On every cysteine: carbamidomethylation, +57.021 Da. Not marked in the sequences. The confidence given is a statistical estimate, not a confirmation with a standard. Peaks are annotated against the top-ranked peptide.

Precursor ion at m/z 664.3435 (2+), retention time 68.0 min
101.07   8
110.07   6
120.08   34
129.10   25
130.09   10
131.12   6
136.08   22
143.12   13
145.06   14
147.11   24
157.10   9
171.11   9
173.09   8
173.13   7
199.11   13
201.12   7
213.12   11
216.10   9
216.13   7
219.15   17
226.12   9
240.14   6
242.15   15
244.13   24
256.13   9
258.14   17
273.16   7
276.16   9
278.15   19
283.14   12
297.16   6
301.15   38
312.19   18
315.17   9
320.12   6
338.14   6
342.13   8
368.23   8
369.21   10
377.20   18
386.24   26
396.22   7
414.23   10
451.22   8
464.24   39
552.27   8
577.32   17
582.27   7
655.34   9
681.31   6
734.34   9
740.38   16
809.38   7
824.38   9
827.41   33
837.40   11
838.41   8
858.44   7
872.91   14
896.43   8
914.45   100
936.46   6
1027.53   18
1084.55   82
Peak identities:
mz,ion
147.11,y(1) +K
276.16,y(2) +E
377.20,y(3) +T
464.24,y(4) +S
577.32,y(5) +L
740.38,y(6) +Y
827.41,y(7) +S
914.45,y(8) +S
1027.53,y(9) +L
1084.55,y(10) +G
145.06,b(2) +SG
244.13,b(3) +V
301.15,b(4) +G
414.23,b(5) +L
129.10,y(1)-H2O
130.09,y(1)-NH3
258.14,y(2)-H2O
896.43,y(8)-H2O
226.12,b(3)-H2O
283.14,b(4)-H2O
396.22,b(5)-H2O
216.13,a(3)
273.16,a(4)
386.24,a(5)
655.34,parent-H2O 2+
143.12,internal GL-CO
157.10,internal GV
171.11,internal GL
173.13,internal LS-CO
201.12,internal LS
320.12,internal SSY-H2O
338.14,internal SSY
451.22,internal LSSY
136.08,Imm-Y
Leading candidate: SGVGLSSYLSTEK, 99%
Formula: C57H94N14O22; Monoisotopic mass: 1326.6667 Da; Precursor mass error: +4.3 ppm; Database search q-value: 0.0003; Order not shown by the fragments: S1-G2

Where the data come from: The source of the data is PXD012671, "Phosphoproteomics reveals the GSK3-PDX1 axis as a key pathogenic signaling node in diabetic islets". The study's record names Homo sapiens and Mus musculus. The study maps proteome and phosphoproteome remodeling in pancreatic islets of obese diabetic mice versus controls and in human islets chronically exposed to high glucose, to identify signaling nodes such as GSK3-PDX1 that control insulin secretion. Only one human islet run is present here. Recorded for this sample: material: pancreatic islets. The peptides come from proteins digested with trypsin. Precursors were fragmented using HCD; instrument: Q Exactive.